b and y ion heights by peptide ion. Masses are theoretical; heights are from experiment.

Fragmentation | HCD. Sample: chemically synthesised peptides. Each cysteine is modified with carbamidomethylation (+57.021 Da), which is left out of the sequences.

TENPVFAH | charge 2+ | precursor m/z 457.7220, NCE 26
156.077	18	y1
227.114	15	y2
231.098	95	b2
285.655	17	y5^2
342.677	17	y6^2
345.140	17	b3
374.182	28	y3
407.198	1	y7^2
442.193	1	b4
473.251	10	y4
570.303	100	y5
684.346	94	y6
813.389	5	y7

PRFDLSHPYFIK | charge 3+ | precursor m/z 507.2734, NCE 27
147.113	27	y1
201.118	1	b3^2
254.161	2	b2
258.632	3	b4^2
260.197	6	y2
315.174	1	b5^2
334.194	35	y5^2
358.690	2	b6^2
402.724	13	y6^2
407.265	7	y3
427.219	40	b7^2
446.240	3	y7^2
475.746	5	b8^2
502.782	15	y8^2
516.257	25	b4
557.277	39	b9^2
570.329	8	y4
629.341	8	b5
630.812	82	b10^2
633.830	2	y10^2
667.381	100	y5
687.354	34	b11^2
716.373	54	b6
804.440	5	y6
853.432	31	b7
891.472	2	y7

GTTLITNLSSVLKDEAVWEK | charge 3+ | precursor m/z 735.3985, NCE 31
147.113	17	y1
159.076	9	b2
260.124	14	b3
276.155	18	y2
373.208	20	b4
462.235	34	y3
486.292	2	b5
559.298	5	y9^2
561.303	8	y4
608.832	2	y10^2
632.340	6	y5
652.348	6	y11^2
695.864	18	y12^2
752.406	11	y13^2
761.383	9	y6
809.428	24	y14^2
859.952	100	y15^2
876.410	16	y7
916.494	84	y16^2
965.020	3	b18^2
973.036	21	y17^2
1004.505	17	y8
1023.560	7	y18^2
1117.589	21	y9
1216.657	6	y10
1303.689	9	y11
1390.721	17	y12
1503.805	3	y13
1617.848	3	y14

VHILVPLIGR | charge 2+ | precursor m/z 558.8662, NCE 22
232.140	3	y2
237.135	97	b2
350.219	61	b3
463.303	22	b4
509.332	36	y9^2
555.361	61	y5
562.371	42	b5
654.430	29	y6
767.514	66	y7
880.598	100	y8
885.592	1	b8

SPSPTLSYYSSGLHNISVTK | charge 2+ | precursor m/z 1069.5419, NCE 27
434.261	20	y4
933.983	100	y17^2
977.499	50	y18^2
996.467	10	b9
1142.616	20	y11
1305.680	30	y12
1468.743	20	y13
1555.775	30	y14